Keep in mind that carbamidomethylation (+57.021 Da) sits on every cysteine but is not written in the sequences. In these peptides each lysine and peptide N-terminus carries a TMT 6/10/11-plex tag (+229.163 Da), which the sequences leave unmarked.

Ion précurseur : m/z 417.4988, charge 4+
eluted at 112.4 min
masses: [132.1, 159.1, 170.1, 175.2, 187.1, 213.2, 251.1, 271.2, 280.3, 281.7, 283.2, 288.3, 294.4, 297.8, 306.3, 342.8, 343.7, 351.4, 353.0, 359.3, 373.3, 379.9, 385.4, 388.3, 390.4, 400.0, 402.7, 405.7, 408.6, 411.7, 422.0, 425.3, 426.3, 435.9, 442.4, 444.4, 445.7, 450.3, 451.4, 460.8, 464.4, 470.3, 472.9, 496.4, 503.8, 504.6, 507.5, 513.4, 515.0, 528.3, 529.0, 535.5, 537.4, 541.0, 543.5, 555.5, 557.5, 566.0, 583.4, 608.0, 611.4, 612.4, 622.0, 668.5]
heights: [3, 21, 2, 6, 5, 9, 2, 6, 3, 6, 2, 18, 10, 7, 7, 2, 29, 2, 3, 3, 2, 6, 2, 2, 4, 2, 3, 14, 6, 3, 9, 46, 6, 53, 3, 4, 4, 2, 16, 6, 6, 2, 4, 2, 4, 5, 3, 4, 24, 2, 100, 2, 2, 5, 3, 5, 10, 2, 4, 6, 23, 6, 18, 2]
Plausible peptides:
1) KPWWWHLR [99%]
Elemental formula: C78[13C]8H121N19[15N]2O13; Calculated mass: 1665.9662 Da; Error: -0.1 ppm; Bonds covered: 6 of 7; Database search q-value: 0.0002; From protein: Cystathionine beta-synthase (CBS, P35520); Protein's organism: Homo sapiens; Order not shown by the fragments: P2-W3
Peaks accounted for: 175.2 -> y1, 288.3 -> y2, 425.3 -> y3, 213.2 -> y3++, 611.4 -> y4, 294.4 -> b1++, 435.9 -> b3++, 529.0 -> b4++, 622.0 -> b5++, 159.1 -> W immonium, 426.3 -> y3 isotope, 612.4 -> y4 isotope

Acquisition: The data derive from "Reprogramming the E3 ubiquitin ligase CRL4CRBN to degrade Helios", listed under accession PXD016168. Organism of origin: Homo sapiens. Sample details: run type: fraction series; strain: Jurkat; material: cells; health: T-cell acute lymphoblastic leukemia cell line; time: 4 hours; tmt channels: vehicle (DMSO) x3, ALV1 1 µM, ALV2 1 µM; fraction: 24. Peptides were generated by digestion with trypsin. Instrument used: Orbitrap Fusion Lumos. Fragmentation used: CID. Fragment tolerance: 0.5 m/z.